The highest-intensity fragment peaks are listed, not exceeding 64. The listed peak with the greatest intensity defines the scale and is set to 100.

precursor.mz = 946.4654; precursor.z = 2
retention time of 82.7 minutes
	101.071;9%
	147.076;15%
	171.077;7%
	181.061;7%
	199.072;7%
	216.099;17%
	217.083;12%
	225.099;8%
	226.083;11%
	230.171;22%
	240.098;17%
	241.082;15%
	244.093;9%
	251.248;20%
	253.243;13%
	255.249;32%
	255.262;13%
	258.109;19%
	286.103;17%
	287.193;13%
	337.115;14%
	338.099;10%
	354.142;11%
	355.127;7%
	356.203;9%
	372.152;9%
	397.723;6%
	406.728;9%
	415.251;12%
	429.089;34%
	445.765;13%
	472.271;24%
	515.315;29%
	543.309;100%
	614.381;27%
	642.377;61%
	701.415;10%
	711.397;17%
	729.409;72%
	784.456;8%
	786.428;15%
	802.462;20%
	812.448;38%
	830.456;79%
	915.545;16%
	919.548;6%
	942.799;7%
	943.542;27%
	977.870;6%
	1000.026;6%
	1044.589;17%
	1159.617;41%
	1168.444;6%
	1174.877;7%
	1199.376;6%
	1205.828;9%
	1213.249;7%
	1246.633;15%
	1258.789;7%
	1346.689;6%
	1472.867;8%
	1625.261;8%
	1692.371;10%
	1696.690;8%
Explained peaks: imm. Q 101.07; y1 147.08; TD-H2O internal 199.07; SQ internal 216.10; TD internal 217.08; NE-H2O internal 226.08; tag ion 230.17; NE internal 244.09; y2-H2O 258.11; b1 287.19; y3-H2O 372.15; b2 415.25; b3 472.27; a4 515.32; b4 543.31; a5 614.38; b5 642.38; a6 701.42; b6-H2O 711.40; b6 729.41; a7 802.46; b7-H2O 812.45; b7 830.46; a8 915.55; b8 943.54; b9 1044.59; b10 1159.62
Match: (tmt)-GQGAVSTITDSQQNEQ
Reliability: confident, 99%
Runners-up: n/a
Modifications: a TMT 6/10/11-plex tag on the N-terminus
Precursor mass error: +2.1 ppm
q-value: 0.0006
Residues whose order the peaks leave open: S11-E15

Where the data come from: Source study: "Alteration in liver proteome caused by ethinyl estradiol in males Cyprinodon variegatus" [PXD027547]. The material is from Cyprinodon variegatus. Sample conditions: run type: fraction series; material: liver; sex: male; TMT mix: 5 ethinyl estradiol 100 ng/L pools and 5 solvent control (DMSO) pools; time: 7 days exposure. Peptides were generated by digestion with trypsin. Acquired on LTQ Orbitrap Elite.